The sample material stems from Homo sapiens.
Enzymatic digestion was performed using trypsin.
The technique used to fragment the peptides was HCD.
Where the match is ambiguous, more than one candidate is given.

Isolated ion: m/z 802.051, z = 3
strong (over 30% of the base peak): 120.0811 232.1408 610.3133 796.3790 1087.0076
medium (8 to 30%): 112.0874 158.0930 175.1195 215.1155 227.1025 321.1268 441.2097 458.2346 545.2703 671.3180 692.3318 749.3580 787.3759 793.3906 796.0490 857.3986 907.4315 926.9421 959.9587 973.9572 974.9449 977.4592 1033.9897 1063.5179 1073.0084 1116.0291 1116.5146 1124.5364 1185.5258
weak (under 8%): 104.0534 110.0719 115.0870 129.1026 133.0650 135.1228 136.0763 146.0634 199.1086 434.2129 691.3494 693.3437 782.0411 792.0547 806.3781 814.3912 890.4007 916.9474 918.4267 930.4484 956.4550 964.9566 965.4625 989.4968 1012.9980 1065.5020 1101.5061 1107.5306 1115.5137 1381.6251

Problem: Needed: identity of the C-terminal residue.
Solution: It is arginine (R).

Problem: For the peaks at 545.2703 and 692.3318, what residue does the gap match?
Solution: Gap 147.0615: phenylalanine (F), residue mass 147.0684.

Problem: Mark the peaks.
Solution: 175.1195 -> y1 +R, 232.1408 -> y2 +G, 458.2346 -> y4 +PE, 545.2703 -> y5 +S, 692.3318 -> y6 +F, 793.3906 -> y7 +T, 1063.5179 -> y10 +GVN, 610.3133 -> y11 2+ +R, 857.3986 -> y15 2+, 1116.0291 -> y19 2+, 321.1268 -> b2 +(+42.01)-MF, 434.2129 -> b3 +L, 691.3494 -> b5 +TR, 907.4315 -> b7 +SE, 1185.5258 -> b9 +YD, 671.3180 -> b10 2+ +R, 749.3580 -> b12 2+ +GV, 806.3781 -> b13 2+ +N, 930.4484 -> b15 2+ +TF, 973.9572 -> b16 2+ +S, 1087.0076 -> b18 2+ +PE, 1115.5137 -> b19 2+ +G, 158.0930 -> y1-NH3, 215.1155 -> y2-NH3, 441.2097 -> y4-NH3, 926.9421 -> y16-NH3 2+, 977.4592 -> y17-NH3 2+, 1033.9897 -> y18-NH3 2+, 1107.5306 -> y19-NH3 2+, 890.4007 -> b7-NH3, 1381.6251 -> b11-NH3, 964.9566 -> b16-H2O 2+, 965.4625 -> b16-NH3 2+, 146.0634 -> a1, 796.0490 -> precursor-H2O 3+, 796.3790 -> precursor-NH3 3+, 199.1086 -> internal PE-CO, 227.1025 -> internal PE, 104.0534 -> M immonium, 112.0874 -> R-NH3 immonium, 120.0811 -> F immonium, 136.0763 -> Y immonium

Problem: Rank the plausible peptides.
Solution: (+42.01)-MFLTRSEYDRGVNTFSPEGR
Certainty: almost certain, 99%

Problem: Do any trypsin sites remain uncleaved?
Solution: 2, on the C-terminal side of R5 and R10.

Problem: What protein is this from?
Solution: Proteasome subunit alpha type-5 (PSMA5, P28066), residues 1 to 20.